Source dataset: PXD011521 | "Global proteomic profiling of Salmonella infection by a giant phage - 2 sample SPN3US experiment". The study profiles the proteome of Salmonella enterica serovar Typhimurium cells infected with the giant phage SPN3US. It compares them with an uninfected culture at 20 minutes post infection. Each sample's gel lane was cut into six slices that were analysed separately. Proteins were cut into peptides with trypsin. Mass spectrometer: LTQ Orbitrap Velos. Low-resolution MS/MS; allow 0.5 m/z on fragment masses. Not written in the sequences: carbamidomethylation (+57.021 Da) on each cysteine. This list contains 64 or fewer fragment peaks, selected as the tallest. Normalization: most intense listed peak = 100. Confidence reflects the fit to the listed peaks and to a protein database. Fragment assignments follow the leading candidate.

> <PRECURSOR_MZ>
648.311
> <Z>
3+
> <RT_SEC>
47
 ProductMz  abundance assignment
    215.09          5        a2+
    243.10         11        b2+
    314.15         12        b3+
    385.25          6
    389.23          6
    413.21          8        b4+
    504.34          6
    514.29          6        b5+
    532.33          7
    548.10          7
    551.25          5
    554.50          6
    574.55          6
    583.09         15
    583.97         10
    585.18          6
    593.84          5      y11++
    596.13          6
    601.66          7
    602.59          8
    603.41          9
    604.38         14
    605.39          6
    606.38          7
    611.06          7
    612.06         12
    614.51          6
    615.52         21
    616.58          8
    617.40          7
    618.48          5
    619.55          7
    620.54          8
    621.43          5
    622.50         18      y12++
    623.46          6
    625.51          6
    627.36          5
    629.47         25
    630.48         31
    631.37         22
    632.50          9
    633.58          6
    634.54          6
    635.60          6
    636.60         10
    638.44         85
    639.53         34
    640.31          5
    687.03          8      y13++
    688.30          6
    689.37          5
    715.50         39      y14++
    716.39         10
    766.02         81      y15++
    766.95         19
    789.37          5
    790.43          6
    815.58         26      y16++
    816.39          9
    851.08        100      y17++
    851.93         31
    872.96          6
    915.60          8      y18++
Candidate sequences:
- IEAVTGEGAMATVHAQSDR - 90%
Formula: C79H131N25O30S; Calculated mass: 1941.9214 Da; Intensity explained: 36%; Bond coverage: 8 of 18; Order not shown by the fragments: A9-R19